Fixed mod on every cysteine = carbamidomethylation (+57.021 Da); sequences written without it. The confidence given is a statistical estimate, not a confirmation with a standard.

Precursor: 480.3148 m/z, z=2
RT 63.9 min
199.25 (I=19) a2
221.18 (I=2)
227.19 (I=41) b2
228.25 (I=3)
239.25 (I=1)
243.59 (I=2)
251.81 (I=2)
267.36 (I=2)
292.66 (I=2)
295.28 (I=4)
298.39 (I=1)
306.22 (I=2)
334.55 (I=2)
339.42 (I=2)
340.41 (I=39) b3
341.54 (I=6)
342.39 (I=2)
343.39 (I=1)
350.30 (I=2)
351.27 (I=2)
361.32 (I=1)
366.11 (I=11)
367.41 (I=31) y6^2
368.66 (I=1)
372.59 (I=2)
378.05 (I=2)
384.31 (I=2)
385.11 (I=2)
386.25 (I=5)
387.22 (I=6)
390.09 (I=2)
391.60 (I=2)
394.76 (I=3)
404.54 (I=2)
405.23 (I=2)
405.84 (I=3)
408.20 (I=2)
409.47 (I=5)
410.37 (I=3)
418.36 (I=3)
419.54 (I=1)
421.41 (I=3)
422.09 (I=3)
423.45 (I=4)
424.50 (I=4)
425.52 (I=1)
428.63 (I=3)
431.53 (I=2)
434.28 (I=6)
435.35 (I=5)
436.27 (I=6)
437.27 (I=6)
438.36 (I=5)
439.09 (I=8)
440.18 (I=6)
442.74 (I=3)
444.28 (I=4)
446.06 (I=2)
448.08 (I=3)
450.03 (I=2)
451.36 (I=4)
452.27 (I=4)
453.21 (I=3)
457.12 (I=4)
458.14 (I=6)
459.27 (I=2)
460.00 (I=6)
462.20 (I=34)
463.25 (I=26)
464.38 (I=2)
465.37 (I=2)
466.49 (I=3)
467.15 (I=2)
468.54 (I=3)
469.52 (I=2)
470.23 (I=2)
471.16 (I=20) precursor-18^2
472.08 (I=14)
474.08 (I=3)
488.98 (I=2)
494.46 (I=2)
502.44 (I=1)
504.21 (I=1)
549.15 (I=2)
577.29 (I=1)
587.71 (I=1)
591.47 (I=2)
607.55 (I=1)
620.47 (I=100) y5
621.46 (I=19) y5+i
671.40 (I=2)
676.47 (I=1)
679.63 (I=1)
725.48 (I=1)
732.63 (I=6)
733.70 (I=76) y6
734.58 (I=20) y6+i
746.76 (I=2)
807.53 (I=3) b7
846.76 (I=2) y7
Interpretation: IIIPEIQK[Label:13C(6)] - 0.98
Theoretical neutral mass: 958.6158 Da
Precursor error: -0.8 ppm
Cleavages seen: 4 of 7
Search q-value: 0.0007
Protein: Exportin-2 (CSE1L, P55060)
Location: 825-832

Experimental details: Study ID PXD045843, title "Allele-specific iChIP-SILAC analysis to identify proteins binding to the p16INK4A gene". Sample source (organism): Homo sapiens. Sample conditions: strain: HCT116; material: cells; treatment: anti-FLAG immunoprecipitation (iChIP of p16INK4A locus). The proteins were cleaved with trypsin. For these measurements the instrument was LTQ Orbitrap Velos and fragmentation was done by CID. The fragment scans are low resolution (about ±0.5 m/z).